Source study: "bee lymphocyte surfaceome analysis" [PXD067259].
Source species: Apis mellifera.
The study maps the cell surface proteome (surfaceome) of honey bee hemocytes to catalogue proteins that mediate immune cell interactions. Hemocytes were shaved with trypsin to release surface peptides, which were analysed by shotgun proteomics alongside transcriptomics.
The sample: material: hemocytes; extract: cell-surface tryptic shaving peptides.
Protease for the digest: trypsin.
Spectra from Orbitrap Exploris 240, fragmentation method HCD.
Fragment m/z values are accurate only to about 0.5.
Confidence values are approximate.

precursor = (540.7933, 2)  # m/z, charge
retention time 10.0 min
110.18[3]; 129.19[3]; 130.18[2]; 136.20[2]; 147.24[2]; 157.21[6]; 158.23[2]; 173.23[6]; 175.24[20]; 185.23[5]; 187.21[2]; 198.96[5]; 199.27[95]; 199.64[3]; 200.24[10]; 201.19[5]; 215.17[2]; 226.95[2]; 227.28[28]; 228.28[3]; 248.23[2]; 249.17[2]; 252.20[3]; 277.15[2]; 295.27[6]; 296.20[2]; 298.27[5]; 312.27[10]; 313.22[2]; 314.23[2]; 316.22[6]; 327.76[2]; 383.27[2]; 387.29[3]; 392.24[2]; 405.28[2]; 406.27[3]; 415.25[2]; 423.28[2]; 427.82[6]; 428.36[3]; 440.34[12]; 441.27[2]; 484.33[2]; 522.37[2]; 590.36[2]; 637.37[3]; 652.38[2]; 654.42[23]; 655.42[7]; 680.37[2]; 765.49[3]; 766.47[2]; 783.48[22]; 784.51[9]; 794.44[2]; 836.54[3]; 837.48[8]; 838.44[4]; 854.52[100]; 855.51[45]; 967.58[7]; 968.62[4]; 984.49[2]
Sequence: LIAEDVQHR (firm, 99%)
Chemical formula: C46H77N15O15
Precursor mass error: -0.3 ppm
Bonds covered: 7 of 8
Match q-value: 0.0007
Protein: Small ribosomal subunit protein eS1 (413296, A0A7M7LNL6)
Position in protein: 89-97
Protein's organism: Apis mellifera
Measured neutral mass: 1079.572 Da
Ions assigned:
110.18[3] "H immonium"; 129.19[3] "unknown"; 130.18[2] "unknown"; 136.20[2] "unknown"; 147.24[2] "unknown"; 157.21[6] "y(1)-H2O"; 158.23[2] "unknown"; 173.23[6] "unknown"; 175.24[20] "y(1)"; 185.23[5] "unknown"; 187.21[2] "unknown"; 198.96[5] "unknown"; 199.27[95] "a(2)"; 199.64[3] "unknown"; 200.24[10] "unknown"; 201.19[5] "unknown"; 215.17[2] "unknown"; 226.95[2] "unknown"; 227.28[28] "b(2)"; 228.28[3] "unknown"; 248.23[2] "unknown"; 249.17[2] "unknown"; 252.20[3] "unknown"; 277.15[2] "unknown"; 295.27[6] "y(2)-NH3"; 296.20[2] "unknown"; 298.27[5] "b(3)"; 312.27[10] "y(2)"; 313.22[2] "unknown"; 314.23[2] "unknown"; 316.22[6] "unknown"; 327.76[2] "y(5)²⁺"; 383.27[2] "unknown"; 387.29[3] "unknown"; 392.24[2] "y(6)²⁺"; 405.28[2] "unknown"; 406.27[3] "unknown"; 415.25[2] "unknown"; 423.28[2] "y(3)-NH3"; 427.82[6] "y(7)²⁺"; 428.36[3] "unknown"; 440.34[12] "y(3)"; 441.27[2] "y(3)+i"; 484.33[2] "unknown"; 522.37[2] "unknown"; 590.36[2] "unknown"; 637.37[3] "y(5)-NH3"; 652.38[2] "unknown"; 654.42[23] "y(5)"; 655.42[7] "y(5)+i"; 680.37[2] "unknown"; 765.49[3] "y(6)-H2O"; 766.47[2] "unknown"; 783.48[22] "y(6)"; 784.51[9] "y(6)+i"; 794.44[2] "unknown"; 836.54[3] "y(7)-H2O"; 837.48[8] "y(7)-NH3"; 838.44[4] "y(7)-NH3+i"; 854.52[100] "y(7)"; 855.51[45] "y(7)+i"; 967.58[7] "y(8)"; 968.62[4] "y(8)+i"; 984.49[2] "unknown"